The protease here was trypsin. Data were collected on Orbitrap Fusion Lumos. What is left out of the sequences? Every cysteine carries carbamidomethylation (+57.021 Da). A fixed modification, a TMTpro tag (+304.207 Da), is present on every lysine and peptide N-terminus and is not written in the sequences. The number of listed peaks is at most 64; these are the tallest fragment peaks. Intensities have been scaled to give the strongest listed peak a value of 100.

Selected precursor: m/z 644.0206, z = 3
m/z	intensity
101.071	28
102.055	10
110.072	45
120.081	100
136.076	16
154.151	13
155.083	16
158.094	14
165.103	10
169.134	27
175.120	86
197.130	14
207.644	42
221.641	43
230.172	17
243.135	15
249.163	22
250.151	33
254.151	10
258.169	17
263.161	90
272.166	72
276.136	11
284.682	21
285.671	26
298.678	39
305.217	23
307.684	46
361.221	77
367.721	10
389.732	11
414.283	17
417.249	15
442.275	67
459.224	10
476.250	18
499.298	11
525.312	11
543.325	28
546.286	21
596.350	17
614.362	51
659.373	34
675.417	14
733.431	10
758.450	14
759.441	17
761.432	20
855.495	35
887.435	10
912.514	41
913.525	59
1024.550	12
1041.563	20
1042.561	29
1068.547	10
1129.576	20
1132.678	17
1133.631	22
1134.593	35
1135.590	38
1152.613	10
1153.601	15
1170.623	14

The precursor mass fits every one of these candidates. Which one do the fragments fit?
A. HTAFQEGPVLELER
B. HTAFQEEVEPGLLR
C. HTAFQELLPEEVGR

HTAFQEGPVLELER, option A. Matched ions (b and y): 15 for A, 10 for B and 10 for C.

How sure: 99%
Peak labels: 101.071: Q immonium, 102.055: E immonium, 110.072: H immonium, 120.081: F immonium, 155.083: internal GP, 158.094: y1-NH3, 169.134: internal PV-CO, 175.120: y1, 197.130: internal PV, 221.641: b1++, 243.135: internal LE, 254.151: internal GPV, 263.161: b2-H2O++, 272.166: b2++, 276.136: internal FQ, 298.678: b3-H2O++, 305.217: cleaved tag, 307.684: b3++, 414.283: a1, 417.249: y3, 442.275: b1, 525.312: b2-H2O, 543.325: b2, 546.286: y4, 596.350: b3-H2O, 614.362: b3, 659.373: y5, 733.431: a4, 758.450: y6, 761.432: b4, 855.495: y7, 912.514: y8, 1024.550: y9-NH3, 1041.563: y9